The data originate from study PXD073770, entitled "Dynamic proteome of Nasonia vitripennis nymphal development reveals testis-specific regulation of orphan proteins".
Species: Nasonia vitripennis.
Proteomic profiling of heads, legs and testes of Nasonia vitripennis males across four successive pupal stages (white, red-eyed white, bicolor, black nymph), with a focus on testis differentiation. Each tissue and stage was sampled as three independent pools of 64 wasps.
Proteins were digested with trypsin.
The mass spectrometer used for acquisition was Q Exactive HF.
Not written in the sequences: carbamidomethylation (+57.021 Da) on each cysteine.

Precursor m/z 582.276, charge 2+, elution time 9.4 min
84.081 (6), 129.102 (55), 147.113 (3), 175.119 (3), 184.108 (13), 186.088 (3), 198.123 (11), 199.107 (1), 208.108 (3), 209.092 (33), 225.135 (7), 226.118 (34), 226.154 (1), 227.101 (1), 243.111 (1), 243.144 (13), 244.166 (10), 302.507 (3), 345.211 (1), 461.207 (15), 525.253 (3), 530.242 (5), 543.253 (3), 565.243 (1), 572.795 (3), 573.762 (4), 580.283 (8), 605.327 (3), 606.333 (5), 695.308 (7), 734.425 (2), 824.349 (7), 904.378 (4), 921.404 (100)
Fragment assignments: 175.119 = y(1) +R, 580.283 = y(5), 695.308 = y(6) +D, 824.349 = y(7) +E, 921.404 = y(8) +P, 461.207 = y(8)++, 525.253 = y(9)++ +K, 243.144 = b(2) +NK, 904.378 = y(8)-NH3, 225.135 = b(2)-H2O, 226.118 = b(2)-NH3, 573.762 = precursor-NH3++, 199.107 = internal PE-CO, 209.092 = internal PE-H2O, 226.154 = internal KP, 227.101 = internal PE, 84.081 = imm. K-NH3
Putative peptide: NKPEDYNGAR (prob. 0.99)
PTMs: none
Formula: C48H74N16O18
Theoretical neutral mass: 1162.5367 Da
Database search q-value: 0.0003
From protein: Protein disulfide-isomerase A6 homolog (100113567, A0A7M7LJ81)
Protein's organism: Nasonia vitripennis
Order not shown by the fragments: Y6-A9